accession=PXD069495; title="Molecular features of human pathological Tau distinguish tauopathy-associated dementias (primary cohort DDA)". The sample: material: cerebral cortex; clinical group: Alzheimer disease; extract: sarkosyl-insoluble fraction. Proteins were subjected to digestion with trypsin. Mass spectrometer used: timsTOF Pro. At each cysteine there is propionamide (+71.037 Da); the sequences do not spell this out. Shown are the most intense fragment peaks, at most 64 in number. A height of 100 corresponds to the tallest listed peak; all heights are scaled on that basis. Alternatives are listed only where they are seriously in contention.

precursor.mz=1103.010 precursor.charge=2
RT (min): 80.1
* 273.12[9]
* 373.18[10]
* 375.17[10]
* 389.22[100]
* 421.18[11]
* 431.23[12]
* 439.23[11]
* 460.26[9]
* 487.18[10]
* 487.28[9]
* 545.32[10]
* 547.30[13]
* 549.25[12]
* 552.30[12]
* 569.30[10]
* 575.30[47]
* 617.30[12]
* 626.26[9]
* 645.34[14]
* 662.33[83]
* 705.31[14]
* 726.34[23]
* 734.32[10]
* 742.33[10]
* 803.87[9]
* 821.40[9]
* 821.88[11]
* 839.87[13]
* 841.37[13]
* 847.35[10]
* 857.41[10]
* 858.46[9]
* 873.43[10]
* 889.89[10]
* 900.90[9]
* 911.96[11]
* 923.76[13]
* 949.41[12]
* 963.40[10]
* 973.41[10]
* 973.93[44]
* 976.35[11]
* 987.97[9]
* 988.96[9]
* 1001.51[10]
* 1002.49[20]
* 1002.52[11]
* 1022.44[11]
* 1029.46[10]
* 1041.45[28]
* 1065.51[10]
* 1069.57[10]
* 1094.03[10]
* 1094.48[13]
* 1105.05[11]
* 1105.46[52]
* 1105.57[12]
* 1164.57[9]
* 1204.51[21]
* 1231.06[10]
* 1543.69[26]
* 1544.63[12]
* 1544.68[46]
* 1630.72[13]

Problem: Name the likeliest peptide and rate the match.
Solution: FIQWSPEIYAEDTGEYTR
Certainty: very high, 99%

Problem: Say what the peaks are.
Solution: y3+ 439.23; y6+ 726.34; y7+ 841.37; y9+ 1041.45; y10+ 1204.51; y13+ 1543.69; y14+ 1630.72; y17++ 1029.46; b3+ 389.22; b4+ 575.30; b5+ 662.33; b8+ 1001.51; b9+ 1164.57; a4+ 547.30; precursor-NH3++ 1094.48; b8+ M+1 1002.52

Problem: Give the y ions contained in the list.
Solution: y3, y6, y7, y9, y10, y13, y14 and y17.